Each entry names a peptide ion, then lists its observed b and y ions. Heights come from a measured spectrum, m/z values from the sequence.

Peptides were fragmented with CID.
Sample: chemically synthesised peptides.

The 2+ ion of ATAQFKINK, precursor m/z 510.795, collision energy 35
147.113	2	y1
173.092	5	b2
244.129	18	b3
261.156	9	y2
324.179	1	b6²⁺
325.205	1	y5²⁺
372.188	7	b4
374.240	8	y3
380.721	8	b7²⁺
389.235	8	y6²⁺
424.753	46	y7²⁺
437.743	5	b8²⁺
475.277	19	y8²⁺
502.335	100	y4
519.256	3	b5
647.351	3	b6
649.403	21	y5
760.435	18	b7
777.462	62	y6
848.499	11	y7
874.478	10	b8
949.547	1	y8

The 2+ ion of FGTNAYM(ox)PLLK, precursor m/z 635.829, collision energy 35
205.097	2	b2
260.197	7	y2
306.145	4	b3
309.188	1	y5²⁺
390.720	1	y6²⁺
420.188	7	b4
426.238	3	y7²⁺
470.334	42	y4
483.260	4	y8²⁺
491.225	20	b5
533.784	25	y9²⁺
617.369	73	y5
654.288	9	b6
780.432	100	y6
801.324	12	b7
851.470	36	y7
898.376	2	b8
965.512	20	y8
1011.460	8	b9
1066.560	1	y9
1123.582	5	y10
1124.544	17	b10

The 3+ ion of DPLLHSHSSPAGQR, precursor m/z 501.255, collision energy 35
152.092	1	y2²⁺
175.119	2	y1
213.087	4	b2
264.648	50	y5²⁺
303.178	1	y2
308.164	8	y6²⁺
326.171	25	b3
351.680	3	y7²⁺
360.199	11	y3
400.706	24	b7²⁺
420.210	4	y8²⁺
431.236	20	y4
439.255	23	b4
444.222	29	b8²⁺
487.738	57	b9²⁺
528.289	100	y5
532.255	51	y10²⁺
536.265	2	b10²⁺
571.783	8	b11²⁺
576.314	10	b5
588.797	76	y11²⁺
615.321	20	y6
645.339	50	y12²⁺
663.346	2	b6
664.323	3	b13²⁺
693.865	2	y13²⁺
702.353	21	y7
800.405	6	b7
839.412	3	y8
887.437	2	b8
926.444	2	y9
974.469	9	b9
1142.559	1	b11

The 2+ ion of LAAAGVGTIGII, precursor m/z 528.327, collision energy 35
185.128	6	b2
245.186	3	y2
256.166	6	b3
302.207	18	y3
327.203	3	b4
384.224	3	b5
415.292	23	y4
483.293	93	b6
516.339	6	y5
540.314	1	b7
573.361	100	y6
641.362	4	b8
672.429	5	y7
729.451	6	y8
754.446	18	b9
800.488	10	y9
811.467	14	b10
871.525	1	y10
924.551	53	b11
942.562	2	y11